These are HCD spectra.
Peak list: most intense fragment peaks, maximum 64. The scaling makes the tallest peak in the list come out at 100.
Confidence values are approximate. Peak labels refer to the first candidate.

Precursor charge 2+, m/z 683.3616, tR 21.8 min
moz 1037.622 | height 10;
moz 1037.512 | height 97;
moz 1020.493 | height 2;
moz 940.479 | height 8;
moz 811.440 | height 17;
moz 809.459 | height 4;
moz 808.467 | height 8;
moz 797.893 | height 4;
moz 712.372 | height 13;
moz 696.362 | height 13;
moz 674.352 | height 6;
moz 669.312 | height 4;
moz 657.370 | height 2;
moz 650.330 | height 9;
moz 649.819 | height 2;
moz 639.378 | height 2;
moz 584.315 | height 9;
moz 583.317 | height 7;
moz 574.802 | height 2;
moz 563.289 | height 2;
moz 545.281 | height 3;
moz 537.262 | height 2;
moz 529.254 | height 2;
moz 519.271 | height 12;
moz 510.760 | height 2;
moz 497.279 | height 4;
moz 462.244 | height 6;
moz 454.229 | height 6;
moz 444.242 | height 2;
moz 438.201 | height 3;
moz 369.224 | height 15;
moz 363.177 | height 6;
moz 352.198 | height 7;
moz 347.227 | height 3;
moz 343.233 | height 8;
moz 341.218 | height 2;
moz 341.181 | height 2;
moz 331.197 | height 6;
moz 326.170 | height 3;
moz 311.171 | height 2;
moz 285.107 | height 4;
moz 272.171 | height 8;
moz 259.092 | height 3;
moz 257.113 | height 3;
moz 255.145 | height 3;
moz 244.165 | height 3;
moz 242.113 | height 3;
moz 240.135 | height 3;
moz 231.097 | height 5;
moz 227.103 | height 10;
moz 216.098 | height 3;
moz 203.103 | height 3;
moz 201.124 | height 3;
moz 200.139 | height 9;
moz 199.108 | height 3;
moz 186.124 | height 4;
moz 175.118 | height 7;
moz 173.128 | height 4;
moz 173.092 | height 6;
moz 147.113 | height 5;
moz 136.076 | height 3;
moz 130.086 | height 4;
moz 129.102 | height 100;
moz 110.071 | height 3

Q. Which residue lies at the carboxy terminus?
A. It is arginine (R).

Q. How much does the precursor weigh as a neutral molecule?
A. By the relation M = (m/z − 1.00728) × 2, M is 1364.709 Da.

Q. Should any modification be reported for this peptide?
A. Modifications to report: none.

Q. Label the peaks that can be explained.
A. y1 175.118 | y2 272.171 | y3 369.224 | y4 497.279 | y5 584.315 | y6 712.372 | y7 811.440 | y8 940.479 | y9++ 519.271 | y10++ 583.317 | y2-NH3 255.145 | y3-NH3 352.198 | y9-NH3++ 510.760 | y10-NH3++ 574.802 | b3-H2O 311.171 | b5-H2O 537.262 | a2 173.092 | precursor-H2O++ 674.352 | PEV internal 326.170 | PEVQ internal 454.229

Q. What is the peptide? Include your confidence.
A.
1) EAKPEVQSQPPR, 0.99

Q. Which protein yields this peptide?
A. Ras GTPase-activating protein-binding protein 2 (G3BP2, Q9UN86), residues 279 to 290.

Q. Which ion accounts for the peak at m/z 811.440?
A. The peak at m/z 811.440 is the ion y7, which here means the last 7 residues (VQSQPPR), charge 1+.

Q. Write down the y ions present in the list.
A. y1, y2, y3, y4, y5, y6, y7, y8, y9 and y10.

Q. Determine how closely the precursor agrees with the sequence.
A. Calculated m/z: 683.3597; error: +2.8 ppm.